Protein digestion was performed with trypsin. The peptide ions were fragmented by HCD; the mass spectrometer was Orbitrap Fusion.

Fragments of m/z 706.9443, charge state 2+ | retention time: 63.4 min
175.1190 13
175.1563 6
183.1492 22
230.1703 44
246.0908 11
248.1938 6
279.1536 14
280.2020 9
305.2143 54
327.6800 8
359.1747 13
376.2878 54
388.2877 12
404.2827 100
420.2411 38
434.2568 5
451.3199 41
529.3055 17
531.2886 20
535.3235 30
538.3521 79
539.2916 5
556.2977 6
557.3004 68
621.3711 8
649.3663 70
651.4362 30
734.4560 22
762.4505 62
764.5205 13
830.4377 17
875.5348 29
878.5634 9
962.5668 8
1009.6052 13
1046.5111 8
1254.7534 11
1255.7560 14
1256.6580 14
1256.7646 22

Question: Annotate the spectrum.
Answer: 451.3199 [y1 +K(+304.21)], 538.3521 [y2 +S], 651.4362 [y3 +I], 764.5205 [y4 +L], 878.5634 [y5 +N], 1009.6052 [y6 +M], 404.2827 [b1 +(+304.21)-V], 535.3235 [b2 +M], 649.3663 [b3 +N], 762.4505 [b4 +L], 875.5348 [b5 +I], 962.5668 [b6 +S], 376.2878 [a1], 621.3711 [a3], 734.4560 [a4], 246.0908 [int(MN)], 359.1747 [int(MNL)], 305.2143 [intact tag]

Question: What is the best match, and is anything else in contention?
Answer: (+304.21)-VMNLISK(+304.21)
Confidence: confident
Lower-ranked matches: n/a

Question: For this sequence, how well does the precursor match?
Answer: Calculation gives m/z 706.9432, hence an error of +1.6 ppm.

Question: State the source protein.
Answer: Hsc70-interacting protein (St13, P50503), residues 353 to 359.